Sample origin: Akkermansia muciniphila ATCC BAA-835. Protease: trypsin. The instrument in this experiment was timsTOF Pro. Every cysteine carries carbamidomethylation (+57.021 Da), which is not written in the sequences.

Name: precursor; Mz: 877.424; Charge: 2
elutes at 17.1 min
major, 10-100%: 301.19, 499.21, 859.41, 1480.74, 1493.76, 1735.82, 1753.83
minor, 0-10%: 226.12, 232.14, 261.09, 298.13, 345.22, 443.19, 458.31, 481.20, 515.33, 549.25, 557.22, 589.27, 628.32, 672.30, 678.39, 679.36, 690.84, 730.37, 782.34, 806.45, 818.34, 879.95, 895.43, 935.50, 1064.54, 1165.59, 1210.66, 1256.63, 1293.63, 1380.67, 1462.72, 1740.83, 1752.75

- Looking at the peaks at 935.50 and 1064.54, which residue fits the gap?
  The observed gap, 129.04, agrees with the residue mass of glutamate (E), 129.04.

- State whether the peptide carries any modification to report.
  No, there is none to report.

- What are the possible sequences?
  EMLSGATEEQYGIIGR
Conf.: very strong, 99%

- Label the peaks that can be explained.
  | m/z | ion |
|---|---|
| 1753.83 | parent |
| 1493.76 | y14 |
| 515.33 | y5 |
| 678.39 | y6 |
| 345.22 | y3 |
| 1380.67 | y13 |
| 1165.59 | y10 |
| 232.14 | y2 |
| 935.50 | y8 |
| 589.27 | b6 |
| 806.45 | y7 |
| 1064.54 | y9 |
| 690.84 | y13 2+ |
| 458.31 | y4 |
| 443.19 | b4-H2O |
| 672.30 | b7-H2O |
| 261.09 | b2 |
| 1293.63 | y12 |
Likely co-fragmented peptide: DGTPQPWLEDGGSIPGK, charge 2, m/z 877.43; its peaks: y3 301.19, b5 499.21, y8 730.37, b7 782.34, y9 859.41, b8 895.43, y14 1480.74